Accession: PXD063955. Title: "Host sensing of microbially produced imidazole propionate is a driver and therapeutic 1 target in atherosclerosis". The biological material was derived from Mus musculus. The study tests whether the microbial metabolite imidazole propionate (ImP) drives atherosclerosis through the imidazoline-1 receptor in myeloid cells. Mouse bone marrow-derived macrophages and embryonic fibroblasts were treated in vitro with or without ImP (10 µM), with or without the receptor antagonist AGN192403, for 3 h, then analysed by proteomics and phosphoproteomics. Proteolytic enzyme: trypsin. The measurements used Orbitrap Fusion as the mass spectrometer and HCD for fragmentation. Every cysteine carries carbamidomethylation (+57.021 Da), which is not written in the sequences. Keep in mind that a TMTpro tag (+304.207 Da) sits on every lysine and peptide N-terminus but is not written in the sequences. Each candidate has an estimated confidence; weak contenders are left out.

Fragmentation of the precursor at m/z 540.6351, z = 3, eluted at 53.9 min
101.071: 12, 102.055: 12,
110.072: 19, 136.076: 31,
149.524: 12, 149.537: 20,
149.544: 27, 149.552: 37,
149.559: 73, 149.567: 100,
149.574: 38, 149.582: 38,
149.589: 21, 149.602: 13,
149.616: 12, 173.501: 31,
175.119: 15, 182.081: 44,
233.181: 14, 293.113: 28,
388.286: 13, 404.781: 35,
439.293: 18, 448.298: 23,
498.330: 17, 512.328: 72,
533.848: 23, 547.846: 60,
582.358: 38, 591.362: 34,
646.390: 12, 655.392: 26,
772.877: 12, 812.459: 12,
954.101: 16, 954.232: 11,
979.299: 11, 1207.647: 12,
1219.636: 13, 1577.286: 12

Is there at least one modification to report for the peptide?
Modifications to report: none.

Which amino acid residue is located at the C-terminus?
Tyrosine, i.e. Y.

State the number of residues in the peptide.
9 residues long.

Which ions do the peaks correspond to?
101.071 [Imm-Q]; 102.055 [Imm-E]; 136.076 [Imm-Y]; 182.081 [y1]; 293.113 [y2-18]; 404.781 [b2(2+)]; 439.293 [b3-18(2+)]; 448.298 [b3(2+)]; 512.328 [b4(2+)]; 547.846 [b5(2+)]; 582.358 [b6-18(2+)]; 591.362 [b6(2+)]; 646.390 [b7-18(2+)]; 655.392 [b7(2+)]

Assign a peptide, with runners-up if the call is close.
KASQASQEY [0.99]

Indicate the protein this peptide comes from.
Histone H2AX (H2ax, P27661), residues 135 to 143.

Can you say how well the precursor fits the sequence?
The calculated value is m/z 540.6343, and the resulting error is +1.4 ppm.

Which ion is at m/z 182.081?
m/z 182.081 is assigned as y1, that is, the last residue (Y), charge 1+.